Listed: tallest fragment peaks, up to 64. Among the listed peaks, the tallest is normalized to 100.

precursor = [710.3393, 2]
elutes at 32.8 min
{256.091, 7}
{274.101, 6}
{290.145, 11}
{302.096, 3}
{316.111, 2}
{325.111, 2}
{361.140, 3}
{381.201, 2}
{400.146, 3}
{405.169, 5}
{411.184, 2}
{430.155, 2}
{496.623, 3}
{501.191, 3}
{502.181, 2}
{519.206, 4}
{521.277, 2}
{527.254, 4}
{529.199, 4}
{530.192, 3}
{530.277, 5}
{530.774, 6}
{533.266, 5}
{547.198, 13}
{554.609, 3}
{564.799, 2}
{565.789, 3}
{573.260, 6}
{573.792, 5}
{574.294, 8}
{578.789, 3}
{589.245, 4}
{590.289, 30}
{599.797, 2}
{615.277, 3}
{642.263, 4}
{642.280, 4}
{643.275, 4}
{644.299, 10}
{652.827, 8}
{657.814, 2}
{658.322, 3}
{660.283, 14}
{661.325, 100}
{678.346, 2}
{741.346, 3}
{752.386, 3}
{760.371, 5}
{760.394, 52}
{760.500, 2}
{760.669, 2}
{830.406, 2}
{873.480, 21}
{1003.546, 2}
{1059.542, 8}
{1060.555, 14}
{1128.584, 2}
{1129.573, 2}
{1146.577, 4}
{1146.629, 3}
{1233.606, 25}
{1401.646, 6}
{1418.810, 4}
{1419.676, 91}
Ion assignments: 256.091 (b3-H2O), 274.101 (b3), 290.145 (y2), 400.146 (b5-H2O), 405.169 (y3), 519.206 (a6), 530.277 (y10 2+), 530.774 (y10 2+ iso1), 533.266 (y4), 547.198 (b6), 573.260 (y5-NH3), 573.792 (y11 2+), 590.289 (y5), 642.280 (b7-H2O), 644.299 (y6-NH3), 652.827 (y13 2+), 660.283 (b7), 661.325 (y6), 741.346 (b8-H2O), 760.394 (y7), 873.480 (y8), 1059.542 (y10), 1146.577 (y11), 1233.606 (y12), 1419.676 (parent)
Call: DASSGELVAGKDDR - almost certain, 99%
Monoisotopic mass: 1418.6638 Da
Intensity explained: 78%
Bonds covered: 11 of 13
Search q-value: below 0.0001
Source protein: Mitochondrial import inner membrane translocase subunit tim44 (tim44, O60084)
Location: 375-388
Protein's organism: Schizosaccharomyces pombe
Residues the ladder does not order: G5-E6, D13-R14

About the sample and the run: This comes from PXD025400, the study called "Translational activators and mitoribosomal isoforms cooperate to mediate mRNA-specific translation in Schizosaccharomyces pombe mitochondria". Sample from Schizosaccharomyces pombe 927. The sample: material: mitochondria; extract: anti-cMyc immunoprecipitate. Digested with trypsin. Source instrument: timsTOF Pro.